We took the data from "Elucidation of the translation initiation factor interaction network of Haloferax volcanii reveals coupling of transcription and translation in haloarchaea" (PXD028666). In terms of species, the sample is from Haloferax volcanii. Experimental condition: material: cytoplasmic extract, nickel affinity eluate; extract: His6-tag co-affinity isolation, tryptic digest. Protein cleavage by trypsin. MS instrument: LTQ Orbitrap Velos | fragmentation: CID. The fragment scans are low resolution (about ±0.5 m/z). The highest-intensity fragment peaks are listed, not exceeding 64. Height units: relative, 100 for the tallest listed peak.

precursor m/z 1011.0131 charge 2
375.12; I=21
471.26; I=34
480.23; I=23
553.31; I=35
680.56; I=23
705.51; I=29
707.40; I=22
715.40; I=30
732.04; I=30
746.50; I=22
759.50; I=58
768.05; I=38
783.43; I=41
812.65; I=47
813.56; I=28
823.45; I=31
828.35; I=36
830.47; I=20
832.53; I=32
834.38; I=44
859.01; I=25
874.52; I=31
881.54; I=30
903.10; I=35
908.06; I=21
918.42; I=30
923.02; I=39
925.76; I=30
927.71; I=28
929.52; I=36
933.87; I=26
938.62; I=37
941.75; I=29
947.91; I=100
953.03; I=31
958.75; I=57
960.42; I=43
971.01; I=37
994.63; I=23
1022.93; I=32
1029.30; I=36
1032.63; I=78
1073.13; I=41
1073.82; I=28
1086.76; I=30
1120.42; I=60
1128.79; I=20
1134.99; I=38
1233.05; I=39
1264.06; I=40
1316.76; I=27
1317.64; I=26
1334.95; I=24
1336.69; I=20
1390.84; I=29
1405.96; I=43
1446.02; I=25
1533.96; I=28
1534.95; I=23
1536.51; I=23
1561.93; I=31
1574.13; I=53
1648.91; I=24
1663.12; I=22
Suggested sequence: GASVDEFELDDRAKELVK, 90%
Calculated monoisotopic mass: 2020.0113 Da; Share of listed intensity explained: 17%; Bonds covered: 7 of 17; Protein match: Lysine biosynthesis protein LysX (lysX, A0A558G954); Position in protein: 207-224; Observed mass: 2020.012 Da; Order not shown by the fragments: G1-E6, F7-L9, D11-R12, L16-K18
Peak assignments:
732.04	y12++
941.75	y8-NH3
958.75	y8
1073.82	y9
1316.76	b12-H2O
1317.64	b12-H2O 13C
1334.95	b12
1405.96	b13
1446.02	y12-NH3
1533.96	b14
1534.95	b14 13C
1663.12	b15